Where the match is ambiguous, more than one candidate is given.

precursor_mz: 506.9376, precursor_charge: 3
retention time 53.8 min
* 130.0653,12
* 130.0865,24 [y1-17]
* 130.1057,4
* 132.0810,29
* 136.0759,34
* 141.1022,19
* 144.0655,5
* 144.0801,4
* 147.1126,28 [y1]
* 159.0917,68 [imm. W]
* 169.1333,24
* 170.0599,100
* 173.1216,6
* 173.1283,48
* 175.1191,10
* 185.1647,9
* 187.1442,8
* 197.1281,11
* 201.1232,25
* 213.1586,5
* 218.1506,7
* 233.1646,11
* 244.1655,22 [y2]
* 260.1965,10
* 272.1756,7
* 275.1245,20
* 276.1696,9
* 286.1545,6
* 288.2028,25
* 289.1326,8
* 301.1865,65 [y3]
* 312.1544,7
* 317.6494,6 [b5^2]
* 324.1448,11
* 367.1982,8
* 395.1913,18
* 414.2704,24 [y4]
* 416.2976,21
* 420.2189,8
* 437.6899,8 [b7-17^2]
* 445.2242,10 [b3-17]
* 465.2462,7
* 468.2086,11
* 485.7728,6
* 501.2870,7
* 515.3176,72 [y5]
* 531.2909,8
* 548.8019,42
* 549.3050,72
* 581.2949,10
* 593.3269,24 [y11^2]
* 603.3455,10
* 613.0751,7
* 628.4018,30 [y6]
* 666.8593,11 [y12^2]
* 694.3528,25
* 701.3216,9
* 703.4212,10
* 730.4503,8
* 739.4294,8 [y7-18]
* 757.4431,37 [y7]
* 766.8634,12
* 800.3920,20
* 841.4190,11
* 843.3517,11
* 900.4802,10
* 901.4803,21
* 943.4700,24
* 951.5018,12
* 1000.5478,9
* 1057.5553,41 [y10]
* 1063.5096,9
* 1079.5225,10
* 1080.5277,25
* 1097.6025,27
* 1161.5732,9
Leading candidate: WFKDGQELTLGPK
Match confidence: confident
Runners-up: none close
Elemental formula: C71H107N17O20; Theoretical neutral mass: 1517.7878 Da; Precursor mass error: +2.1 ppm; Cleavages seen: 11 of 12; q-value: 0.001; Protein: Titin (Ttn, A2ASS6)

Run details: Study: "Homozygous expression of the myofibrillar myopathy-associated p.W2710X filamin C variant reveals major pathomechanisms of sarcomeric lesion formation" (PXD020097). The specimen is from Mus musculus. The sample: material: soleus muscle fiber sarcoplasm, laser-microdissected; extract: tryptic digest. Digestion: trypsin. Note that the instrument was Q Exactive.